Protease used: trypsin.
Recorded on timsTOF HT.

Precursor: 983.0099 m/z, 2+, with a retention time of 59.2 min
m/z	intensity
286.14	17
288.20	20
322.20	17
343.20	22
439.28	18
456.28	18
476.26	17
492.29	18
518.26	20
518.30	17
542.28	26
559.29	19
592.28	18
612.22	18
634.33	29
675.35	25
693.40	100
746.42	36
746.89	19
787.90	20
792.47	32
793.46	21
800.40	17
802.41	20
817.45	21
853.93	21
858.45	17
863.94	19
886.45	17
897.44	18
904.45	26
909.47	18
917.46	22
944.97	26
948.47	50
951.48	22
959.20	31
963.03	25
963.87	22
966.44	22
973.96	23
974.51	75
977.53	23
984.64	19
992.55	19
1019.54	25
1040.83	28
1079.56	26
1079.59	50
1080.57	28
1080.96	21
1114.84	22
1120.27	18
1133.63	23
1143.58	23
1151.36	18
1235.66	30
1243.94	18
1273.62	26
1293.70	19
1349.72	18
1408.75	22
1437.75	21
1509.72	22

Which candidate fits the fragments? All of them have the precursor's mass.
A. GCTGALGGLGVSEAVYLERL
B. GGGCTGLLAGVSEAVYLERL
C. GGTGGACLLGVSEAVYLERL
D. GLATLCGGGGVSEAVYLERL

GLATLCGGGGVSEAVYLERL, choice D. Series b and y, matched ions: 8 for A, 8 for B, 8 for C and 14 for D.

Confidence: firm
Peaks accounted for: y2 = 288.20, b4 = 343.20, b5 = 456.28, b6 = 559.29, y13 2+ = 675.35, y5 = 693.40, y6 = 792.47, y17-NH3 2+ = 853.93, b11 = 886.45, b19 2+ = 917.46, precursor-NH3 2+ = 974.51, y8 = 992.55, y9 = 1079.56, y9 iso1 = 1080.57, y11 = 1235.66, y13 = 1349.72, y15 = 1509.72